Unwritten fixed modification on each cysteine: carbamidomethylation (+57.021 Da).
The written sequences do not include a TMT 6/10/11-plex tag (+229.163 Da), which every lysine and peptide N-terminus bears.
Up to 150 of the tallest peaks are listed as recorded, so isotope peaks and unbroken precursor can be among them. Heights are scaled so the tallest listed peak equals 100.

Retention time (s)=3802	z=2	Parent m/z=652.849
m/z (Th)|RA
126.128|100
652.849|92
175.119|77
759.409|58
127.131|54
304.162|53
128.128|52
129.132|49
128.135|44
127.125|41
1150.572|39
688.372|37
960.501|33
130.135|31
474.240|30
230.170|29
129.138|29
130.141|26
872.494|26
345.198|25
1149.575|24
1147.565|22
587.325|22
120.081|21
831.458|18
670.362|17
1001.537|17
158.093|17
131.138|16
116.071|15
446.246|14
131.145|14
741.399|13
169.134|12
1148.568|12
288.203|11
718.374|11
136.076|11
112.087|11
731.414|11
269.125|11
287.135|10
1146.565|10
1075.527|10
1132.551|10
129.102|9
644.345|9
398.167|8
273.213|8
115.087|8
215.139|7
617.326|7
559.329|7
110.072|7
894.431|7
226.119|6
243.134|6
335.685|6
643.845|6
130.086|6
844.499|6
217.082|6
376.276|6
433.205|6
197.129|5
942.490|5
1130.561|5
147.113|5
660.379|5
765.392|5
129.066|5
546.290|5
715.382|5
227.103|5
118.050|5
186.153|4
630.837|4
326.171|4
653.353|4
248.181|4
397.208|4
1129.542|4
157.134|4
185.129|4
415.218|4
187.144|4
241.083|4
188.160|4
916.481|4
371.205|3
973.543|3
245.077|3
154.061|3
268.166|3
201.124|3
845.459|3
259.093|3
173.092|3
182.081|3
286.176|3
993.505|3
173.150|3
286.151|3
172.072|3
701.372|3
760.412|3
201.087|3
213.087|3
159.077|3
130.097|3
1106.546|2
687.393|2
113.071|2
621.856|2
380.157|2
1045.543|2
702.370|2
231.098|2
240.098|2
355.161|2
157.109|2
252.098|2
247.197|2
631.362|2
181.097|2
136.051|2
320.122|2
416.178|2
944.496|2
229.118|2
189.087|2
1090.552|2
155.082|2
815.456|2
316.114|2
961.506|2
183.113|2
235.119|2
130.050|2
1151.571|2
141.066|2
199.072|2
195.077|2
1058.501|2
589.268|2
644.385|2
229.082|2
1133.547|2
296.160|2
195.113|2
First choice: DELTALEER
How sure: 0.99
Modifications: only the fixed ones
Theoretical neutral mass: 1303.6823 Da
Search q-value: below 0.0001
Protein match: Condensin complex subunit 1 (Cap-D2, Q9VAJ1)
Protein positions: 950-958
Organism: Drosophila melanogaster
Order not shown by the fragments: none
Matched peaks: 112.087 = imm(R-17); 126.128 = reporter ion; 127.125 = reporter ion; 127.131 = reporter ion; 128.128 = reporter ion; 128.135 = reporter ion; 129.132 = reporter ion; 129.138 = reporter ion; 130.135 = reporter ion; 130.141 = reporter ion; 131.138 = reporter ion; 131.145 = reporter ion; 155.082 = internal TA-18; 157.109 = y1-18; 157.134 = internal AL-28; 158.093 = y1-17; 173.092 = internal TA; 175.119 = y1; 185.129 = internal AL; 187.144 = internal LT-28; 197.129 = internal LT-18; 215.139 = internal LT; 230.170 = cleaved tag; 231.098 = internal EE-28; 241.083 = internal EE-18; 243.134 = internal EL; 259.093 = internal EE; 268.166 = internal LTA-18; 286.151 = y2-18; 286.176 = internal LTA; 287.135 = y2-17; 304.162 = y2; 345.198 = b1; 415.218 = internal ELTA; 416.178 = y3-17; 433.205 = y3; 446.246 = a2; 474.240 = b2; 546.290 = y4; 559.329 = a3; 587.325 = b3; 617.326 = y5; 643.845 = prec-18^2+; 644.345 = prec-18^2+ 13C; 652.849 = prec^2+; 653.353 = prec^2+ 13C; 660.379 = a4; 670.362 = b4-18; 688.372 = b4; 718.374 = y6; 731.414 = a5; 741.399 = b5-18; 759.409 = b5; 760.412 = b5 13C; 831.458 = y7; 844.499 = a6; 872.494 = b6; 942.490 = y8-18; 960.501 = y8; 961.506 = y8 13C; 973.543 = a7; 1001.537 = b7

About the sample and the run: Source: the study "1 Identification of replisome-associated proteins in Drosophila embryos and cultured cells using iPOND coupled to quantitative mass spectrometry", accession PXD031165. Sample from Drosophila melanogaster. Conditions of this sample: extract: iPOND streptavidin pull-down of EdU-labelled nascent chromatin; multiplexed conditions: EdU pulse and thymidine chase replicates. For digestion, trypsin was used. The fragmentation method was HCD.